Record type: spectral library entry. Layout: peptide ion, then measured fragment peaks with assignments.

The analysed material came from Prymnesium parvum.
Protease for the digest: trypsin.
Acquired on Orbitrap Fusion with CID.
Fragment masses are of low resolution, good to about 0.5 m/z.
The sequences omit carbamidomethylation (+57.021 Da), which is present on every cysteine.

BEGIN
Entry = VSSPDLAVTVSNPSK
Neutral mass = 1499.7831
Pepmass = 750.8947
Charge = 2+
[331.2,144] = y3;
[438.1,167];
[445.2,267] = y4;
[509.2,88];
[532.2,357] = y5;
[553.2,78];
[583.3,94];
[608.4,89];
[614.3,393] = y12++ or y6-NH3;
[614.9,85];
[631.3,202] = y6;
[634.5,94];
[642.2,124];
[642.8,97];
[648.9,473] = y13-H2O++;
[649.4,102];
[652.4,177] = b7-H2O;
[657.8,498] = y13++;
[670.3,182] = b7;
[692.8,639];
[693.3,406];
[732.6,999] = y7;
[737.3,83];
[738.8,76];
[741.3,275];
[741.9,508] = prec-H2O++;
[769.5,125] = b8;
[824.4,115];
[831.5,493] = y8;
[852.5,83] = b9-H2O;
[902.5,414] = y9;
[925.5,110];
[951.6,90] = b10-H2O;
[969.6,90] = b10;
[996.5,164];
[1015.5,124] = y10;
[1097.5,232];
[1227.6,251] = y12;
[1283.6,91];
[1314.7,132] = y13
END
How sure: confident

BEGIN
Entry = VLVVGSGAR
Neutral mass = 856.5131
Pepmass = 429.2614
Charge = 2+
[157.1,35] = y1-H2O;
[175.2,44] = y1;
[185.2,204] = a2;
[186.2,22];
[199.1,25];
[200.1,26];
[213.2,300] = b2;
[214.2,49];
[216.1,136];
[267.2,37];
[303.2,52] = y3;
[304.2,33];
[312.3,157] = b3;
[313.2,49];
[317.2,46];
[322.3,27];
[323.2,46] = y7++;
[383.4,26] = a4;
[390.2,49] = y4;
[411.4,160] = b4;
[412.3,88];
[416.3,47];
[417.3,30];
[420.2,76];
[420.7,999];
[421.3,180];
[447.3,233] = y5;
[448.3,63] = y5 13C;
[468.3,23] = b5;
[537.3,34];
[542.3,105];
[545.4,24];
[546.3,215] = y6;
[547.3,72] = y6 13C;
[617.3,28];
[625.4,22];
[643.3,226];
[645.4,378] = y7;
[646.4,202] = y7 13C;
[674.4,88]
END
How sure: confident

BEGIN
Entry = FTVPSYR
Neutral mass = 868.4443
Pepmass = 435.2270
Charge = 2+
[176.2,88];
[177.1,14];
[221.2,168] = a2;
[222.2,21];
[231.1,135] = b2-H2O;
[232.1,20];
[249.1,282] = b2;
[250.1,47];
[285.3,35];
[286.2,12];
[311.2,106] = y5++;
[311.7,31];
[329.5,10];
[329.8,22];
[330.2,703] = b3-H2O;
[331.2,140];
[348.2,115] = b3;
[349.1,21];
[372.2,10];
[425.2,17] = y3;
[426.2,140] = prec-H2O++;
[426.7,103];
[498.3,16];
[521.9,26];
[522.3,999] = y4;
[523.3,328] = y4 13C;
[621.4,382] = y5;
[622.4,177] = y5 13C;
[722.3,15];
[723.4,11]
END
How sure: confident